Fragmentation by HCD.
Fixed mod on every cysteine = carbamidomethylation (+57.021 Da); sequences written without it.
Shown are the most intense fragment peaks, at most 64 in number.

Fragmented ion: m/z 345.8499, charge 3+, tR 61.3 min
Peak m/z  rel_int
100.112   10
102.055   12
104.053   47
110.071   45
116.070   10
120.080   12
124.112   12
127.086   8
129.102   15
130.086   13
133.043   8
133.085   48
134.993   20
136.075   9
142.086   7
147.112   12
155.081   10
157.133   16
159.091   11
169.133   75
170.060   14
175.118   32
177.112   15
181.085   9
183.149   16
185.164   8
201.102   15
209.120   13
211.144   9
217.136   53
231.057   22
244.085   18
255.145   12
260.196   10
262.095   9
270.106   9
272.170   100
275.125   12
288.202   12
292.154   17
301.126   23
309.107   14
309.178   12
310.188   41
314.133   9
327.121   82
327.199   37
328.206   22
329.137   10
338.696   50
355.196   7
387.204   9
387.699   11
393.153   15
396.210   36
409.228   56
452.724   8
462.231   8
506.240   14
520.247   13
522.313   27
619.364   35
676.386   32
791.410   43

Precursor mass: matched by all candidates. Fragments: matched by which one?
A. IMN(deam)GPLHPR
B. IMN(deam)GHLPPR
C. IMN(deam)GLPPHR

A
Matches (b and y ions) = 10 for A, 8 for B and 8 for C.

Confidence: firm, 99%
Assignments: 272.170 (y2), 409.228 (y3), 217.136 (a2), 338.696 (y6^2), 104.053 (imm. M), 110.071 (imm. H), 791.410 (y7), 310.188 (y5^2), 396.210 (y7^2), 619.364 (y5), 175.118 (y1), 676.386 (y6), 522.313 (y4), 183.149 (int(PL-CO)), 255.145 (y2-NH3), 387.699 (y7-NH3^2), 155.081 (int(GP)), 270.106 (int(N(deam)GP)), 211.144 (int(PL)), 127.086 (int(GP-CO))